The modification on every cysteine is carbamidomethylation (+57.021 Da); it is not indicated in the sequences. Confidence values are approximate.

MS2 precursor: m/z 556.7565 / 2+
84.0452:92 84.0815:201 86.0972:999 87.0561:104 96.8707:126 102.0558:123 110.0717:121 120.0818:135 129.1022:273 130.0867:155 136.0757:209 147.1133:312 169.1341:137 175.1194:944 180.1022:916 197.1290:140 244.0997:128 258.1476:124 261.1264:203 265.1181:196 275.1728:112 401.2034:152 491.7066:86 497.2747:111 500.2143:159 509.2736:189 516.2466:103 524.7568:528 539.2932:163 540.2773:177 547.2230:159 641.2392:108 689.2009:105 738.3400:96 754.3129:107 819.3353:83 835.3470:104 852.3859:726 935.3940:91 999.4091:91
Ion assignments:
y1+	147.11
y2+	275.17
y4+	509.27
y6+	738.34
y7+	852.39
y8+	999.41
y8++	500.21
b2+	261.13
y1-H2O+	129.10
y1-NH3+	130.09
y2-NH3+	258.15
y7-NH3+	835.35
y8-NH3++	491.71
b2-CH4SO+	197.13
p-CH4SO++	524.76
Q-NH3 immonium	84.05
K-NH3 immonium	84.08
L/I immonium	86.10
N immonium	87.06
F immonium	120.08
Matches:
1) LM[Oxidation]NNDSFQK (prob. 0.99)
Mods: oxidation on M2 | Formula: C46H73N13O17S | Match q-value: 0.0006 | Protein match: Protein SST2 (SST2, P11972) | Residues: 670-678 | Order not fixed by the main ion series: N4-D5, S6-F7

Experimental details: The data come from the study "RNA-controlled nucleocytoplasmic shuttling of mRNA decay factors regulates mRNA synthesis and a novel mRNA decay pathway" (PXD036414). Sample from Saccharomyces cerevisiae. Conditions of this sample: treatment: anti-FLAG pull-down (bait Xrn1-FLAG); extract: SDS-PAGE in-gel tryptic digest. The proteins underwent trypsin digestion. The spectra come from Q Exactive, and fragmentation was by HCD.